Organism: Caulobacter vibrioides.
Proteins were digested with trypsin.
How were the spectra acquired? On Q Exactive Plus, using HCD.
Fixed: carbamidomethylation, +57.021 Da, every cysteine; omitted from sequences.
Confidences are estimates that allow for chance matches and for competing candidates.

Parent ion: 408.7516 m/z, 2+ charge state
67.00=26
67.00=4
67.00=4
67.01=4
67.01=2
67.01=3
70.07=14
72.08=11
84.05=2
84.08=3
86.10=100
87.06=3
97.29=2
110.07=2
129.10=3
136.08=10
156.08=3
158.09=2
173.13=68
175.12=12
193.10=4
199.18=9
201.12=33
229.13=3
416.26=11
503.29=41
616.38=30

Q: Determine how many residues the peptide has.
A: Length: 8 residues.

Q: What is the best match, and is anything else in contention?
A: SLISGIAR
Conf.: 98%
Alternative assignments: n/a

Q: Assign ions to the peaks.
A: imm. L/I = 86.10; y1-NH3 = 158.09; a2 = 173.13; y1 = 175.12; b2 = 201.12; y2-NH3 = 229.13; y4 = 416.26; y5 = 503.29; y6 = 616.38

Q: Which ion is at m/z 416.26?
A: Peak m/z 416.26 -> y4: the last 4 residues (GIAR), charge 1+.

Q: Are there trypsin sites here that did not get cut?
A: None were missed.

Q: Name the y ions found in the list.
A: y1, y4, y5 and y6.